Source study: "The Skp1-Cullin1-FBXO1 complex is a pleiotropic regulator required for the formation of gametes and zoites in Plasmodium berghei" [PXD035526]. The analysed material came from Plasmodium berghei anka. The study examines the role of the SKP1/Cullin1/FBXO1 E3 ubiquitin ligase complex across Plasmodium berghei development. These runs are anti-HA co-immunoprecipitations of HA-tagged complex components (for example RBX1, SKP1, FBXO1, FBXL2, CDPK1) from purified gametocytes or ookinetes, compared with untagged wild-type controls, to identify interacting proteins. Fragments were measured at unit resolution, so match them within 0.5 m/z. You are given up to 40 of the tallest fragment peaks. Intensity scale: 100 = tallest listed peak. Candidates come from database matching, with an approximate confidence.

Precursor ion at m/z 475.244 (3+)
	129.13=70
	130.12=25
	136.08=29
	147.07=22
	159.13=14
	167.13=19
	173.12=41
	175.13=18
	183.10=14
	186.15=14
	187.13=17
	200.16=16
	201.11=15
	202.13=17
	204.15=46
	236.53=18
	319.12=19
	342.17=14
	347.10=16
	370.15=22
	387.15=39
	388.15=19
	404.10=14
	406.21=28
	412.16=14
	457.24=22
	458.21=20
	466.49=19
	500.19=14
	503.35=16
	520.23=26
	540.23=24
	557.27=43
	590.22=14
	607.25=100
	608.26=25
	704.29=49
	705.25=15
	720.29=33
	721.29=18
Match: KSGNIGFLSNSN(deam)GK (secure, 99%)
Modified residues: deamidation on N12; Matched intensity: 60%; Neutral mass: 1422.710 Da; Residues whose order the peaks leave open: K1-N4
Interpreted peaks: 147.07 is y_1+, 204.15 is y_2+, 319.12 is y_3+, 406.21 is y_4+, 520.23 is y_5+, 607.25 is y_6+, 720.29 is y_7+, 387.15 is b_4+, 500.19 is b_5+, 557.27 is b_6+, 704.29 is b_7+, 129.13 is y_1-H2O+, 590.22 is y_6-NH3+, 370.15 is b_4-NH3+, 540.23 is b_6-NH3+, 608.26 is y_6+ iso1, 705.25 is b_7+ iso1, 721.29 is y_7+ iso1